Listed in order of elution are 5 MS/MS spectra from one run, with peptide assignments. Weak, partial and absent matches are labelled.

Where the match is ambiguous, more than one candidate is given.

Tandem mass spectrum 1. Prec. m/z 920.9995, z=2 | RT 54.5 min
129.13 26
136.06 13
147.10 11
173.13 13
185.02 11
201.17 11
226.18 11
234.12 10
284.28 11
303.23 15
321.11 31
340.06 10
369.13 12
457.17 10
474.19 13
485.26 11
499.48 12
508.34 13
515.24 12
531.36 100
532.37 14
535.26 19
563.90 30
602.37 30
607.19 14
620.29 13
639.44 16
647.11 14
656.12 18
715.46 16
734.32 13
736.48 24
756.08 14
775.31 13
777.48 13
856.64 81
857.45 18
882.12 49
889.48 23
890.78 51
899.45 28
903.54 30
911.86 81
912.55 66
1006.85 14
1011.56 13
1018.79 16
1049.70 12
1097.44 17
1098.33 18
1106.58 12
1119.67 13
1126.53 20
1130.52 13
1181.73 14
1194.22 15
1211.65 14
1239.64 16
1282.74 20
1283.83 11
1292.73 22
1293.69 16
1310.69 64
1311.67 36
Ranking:
* EPGGRSPAFVQLAPLSSK (high, 99%)
Annotated peaks:
129.13,y1-H2O
147.10,y1
234.12,y2
284.28,b3
321.11,y3
531.36,y5
532.37,y5 M+1
563.90,b11^2+
602.37,y6
715.46,y7
734.32,b8-H2O
856.64,y17^2+
899.45,b9
911.86,precursor-H2O^2+
1126.53,b11
1211.65,a12
1239.64,b12
1282.74,a13
1292.73,b13-H2O
1310.69,b13
1311.67,b13 M+1

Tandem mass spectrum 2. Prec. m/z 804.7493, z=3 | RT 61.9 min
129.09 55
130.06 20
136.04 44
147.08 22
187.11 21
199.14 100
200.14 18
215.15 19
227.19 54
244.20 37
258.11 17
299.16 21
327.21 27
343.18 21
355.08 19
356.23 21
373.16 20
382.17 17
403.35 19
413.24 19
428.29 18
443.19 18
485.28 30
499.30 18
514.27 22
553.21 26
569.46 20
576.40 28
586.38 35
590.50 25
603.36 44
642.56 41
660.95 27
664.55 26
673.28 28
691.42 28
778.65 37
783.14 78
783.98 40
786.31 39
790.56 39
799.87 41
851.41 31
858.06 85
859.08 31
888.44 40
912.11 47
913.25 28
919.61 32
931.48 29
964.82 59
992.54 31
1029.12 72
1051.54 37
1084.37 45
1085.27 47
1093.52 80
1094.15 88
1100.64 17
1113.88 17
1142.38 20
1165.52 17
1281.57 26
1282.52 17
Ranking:
* LLEENVSAFKTEYDAVAEKAGK (high, 99%)
Annotated peaks:
129.09,y1-H2O
136.04,imm. Y
147.08,y1
187.11,y2-NH3
199.14,a2
227.19,b2
258.11,y3-NH3
356.23,b3
403.35,y4
485.28,b4
603.36,y6
858.06,y16^2+
888.44,y9
964.82,y18^2+
1029.12,y19^2+
1051.54,y10
1093.52,y20^2+
1281.57,y12
1282.52,y12 M+1

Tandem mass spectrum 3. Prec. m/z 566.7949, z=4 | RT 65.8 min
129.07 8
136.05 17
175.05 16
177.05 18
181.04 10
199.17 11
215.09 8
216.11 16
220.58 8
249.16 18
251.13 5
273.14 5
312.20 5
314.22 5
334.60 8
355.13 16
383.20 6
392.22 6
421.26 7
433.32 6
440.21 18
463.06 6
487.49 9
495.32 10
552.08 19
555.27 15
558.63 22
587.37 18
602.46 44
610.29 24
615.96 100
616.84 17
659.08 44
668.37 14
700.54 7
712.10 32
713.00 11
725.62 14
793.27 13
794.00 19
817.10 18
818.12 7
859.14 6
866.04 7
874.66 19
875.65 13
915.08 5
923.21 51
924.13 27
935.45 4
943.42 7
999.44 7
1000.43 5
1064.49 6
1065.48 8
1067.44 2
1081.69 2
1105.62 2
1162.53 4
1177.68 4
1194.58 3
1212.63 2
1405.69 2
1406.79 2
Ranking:
* SQGFPDTYRLFGNILDKHR (high, 99%)
Annotated peaks:
136.05,imm. Y
175.05,y1
216.11,b2
220.58,y3^2+
273.14,b3
312.20,y2
334.60,y5^2+
392.22,a4
440.21,y3
555.27,y4
615.96,y15^3+
668.37,y5
817.10,y13^2+
874.66,y14^2+
923.21,y15^2+
935.45,y8-NH3
1194.58,y10-H2O
1212.63,y10

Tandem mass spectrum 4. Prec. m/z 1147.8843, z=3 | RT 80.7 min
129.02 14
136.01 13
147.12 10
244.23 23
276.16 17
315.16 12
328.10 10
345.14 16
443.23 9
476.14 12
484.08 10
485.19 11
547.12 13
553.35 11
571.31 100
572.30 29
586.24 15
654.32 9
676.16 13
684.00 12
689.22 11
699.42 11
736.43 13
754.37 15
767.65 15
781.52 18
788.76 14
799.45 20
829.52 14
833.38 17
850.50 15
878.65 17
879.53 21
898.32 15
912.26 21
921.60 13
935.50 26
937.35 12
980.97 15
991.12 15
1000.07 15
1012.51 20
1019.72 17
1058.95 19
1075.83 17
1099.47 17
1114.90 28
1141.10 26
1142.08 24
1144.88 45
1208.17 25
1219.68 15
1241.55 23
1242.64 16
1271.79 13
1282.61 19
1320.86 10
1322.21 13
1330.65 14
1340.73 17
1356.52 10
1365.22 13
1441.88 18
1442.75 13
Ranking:
* FQAEASEKDSSSMM(ox)QTLLTVTQNVEVPETPK (low, 60%)
* FQAEASEKDSSSM(ox)MQTLLTVTQNVEVPETPK (very low, 30%)
The doubt is over which residue is modified.
Annotated peaks (top candidate):
147.12,y1
244.23,y2
276.16,b2
345.14,y3
476.14,b4
553.35,y5-H2O
571.31,y5
572.30,y5 M+1
799.45,y7
935.50,b17-H2O^2+
1012.51,y9
1241.55,y11
1242.64,y11 M+1
1322.21,b24^2+
1340.73,y12
1441.88,y13
1442.75,y13 M+1

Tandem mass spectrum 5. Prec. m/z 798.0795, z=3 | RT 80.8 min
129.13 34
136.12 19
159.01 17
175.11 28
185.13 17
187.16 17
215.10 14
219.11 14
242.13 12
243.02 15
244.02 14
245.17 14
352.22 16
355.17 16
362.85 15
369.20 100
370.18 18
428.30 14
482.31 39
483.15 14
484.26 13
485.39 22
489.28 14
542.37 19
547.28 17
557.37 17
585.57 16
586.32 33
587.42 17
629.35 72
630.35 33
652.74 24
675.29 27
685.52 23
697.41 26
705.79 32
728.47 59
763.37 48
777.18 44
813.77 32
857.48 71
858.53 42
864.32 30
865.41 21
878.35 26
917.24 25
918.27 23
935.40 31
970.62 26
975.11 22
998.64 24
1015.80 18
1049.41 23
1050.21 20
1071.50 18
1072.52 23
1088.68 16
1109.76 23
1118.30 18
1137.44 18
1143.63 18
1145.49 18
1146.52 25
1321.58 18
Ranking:
* GTGNDNYRTTGIATIEVFLPPR (high, 99%)
Annotated peaks:
136.12,imm. Y
159.01,b2
175.11,y1
185.13,y3^2+
352.22,y3-NH3
369.20,y3
370.18,y3 M+1
482.31,y4
483.15,y4 M+1
629.35,y5
630.35,y5 M+1
728.47,y6
857.48,y7
858.53,y7 M+1
878.35,b8
970.62,y8
1071.50,y9
1109.76,b21^2+
1137.44,b11
1321.58,b13

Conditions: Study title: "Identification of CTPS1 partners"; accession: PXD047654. The sample under study is from Homo sapiens. The study asks which proteins associate with the CTP synthetase CTPS1. GFP-tagged CTPS1 or GFP alone was stably expressed in CTPS1-knockout HEK293T cells and pulled down with anti-GFP beads for interactor identification by LC-MS/MS, with four independent samples per bait. Sample conditions: strain: HEK293T; material: cells; extract: GFP-Trap immunoprecipitate, on-bead tryptic digest. Enzyme: trypsin. Instrument: Orbitrap Fusion, HCD. Expect fragment mass errors of up to 0.5 m/z.